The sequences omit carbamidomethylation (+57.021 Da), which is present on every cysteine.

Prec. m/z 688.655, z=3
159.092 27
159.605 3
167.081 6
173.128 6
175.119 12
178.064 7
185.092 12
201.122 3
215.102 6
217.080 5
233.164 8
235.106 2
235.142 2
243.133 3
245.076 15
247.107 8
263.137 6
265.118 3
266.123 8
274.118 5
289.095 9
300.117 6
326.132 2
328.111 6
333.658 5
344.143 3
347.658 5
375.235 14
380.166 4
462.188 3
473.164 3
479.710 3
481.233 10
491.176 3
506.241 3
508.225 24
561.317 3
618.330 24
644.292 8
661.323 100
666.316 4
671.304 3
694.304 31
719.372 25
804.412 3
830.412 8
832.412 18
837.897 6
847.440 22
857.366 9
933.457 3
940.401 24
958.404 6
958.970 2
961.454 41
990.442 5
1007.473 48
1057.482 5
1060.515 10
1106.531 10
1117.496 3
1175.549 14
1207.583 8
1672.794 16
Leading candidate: HQNQWYTVCQTGWSLR
Certainty: secure, 99%
Chemical formula: C91H130N28O26S | Theoretical neutral mass: 2062.9432 Da | Share of listed intensity explained: 51% | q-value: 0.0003 | Measured neutral mass: 2062.943 Da
Ions assigned:
1007.473 y(8)
694.304 b(5)
159.092 Imm-W
719.372 y(6)
940.401 b(7)-H2O
618.330 y(5)
508.225 b(4)
847.440 y(7)
375.235 y(3)
175.119 y(1)
1106.531 y(9)
289.095 internal CQ
857.366 b(6)
1207.583 y(10)
830.412 y(7)-NH3
247.107 internal YT-H2O
266.123 b(2)
173.128 internal TV-CO
958.404 b(7)
347.658 b(5)^2
274.118 internal WS
990.442 y(8)-NH3
1057.482 b(8)
380.166 b(3)
479.710 b(7)^2
265.118 internal YT
201.122 internal TV
561.317 y(4)

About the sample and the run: Material from Homo sapiens was analysed. Conditions of this sample: material: cerebrospinal fluid. Proteins were proteolysed with trypsin. Tandem mass spectra were obtained on Q Exactive. The peak lists were processed by MaxQuant, which moves fragments of known charge to their 1+ m/z.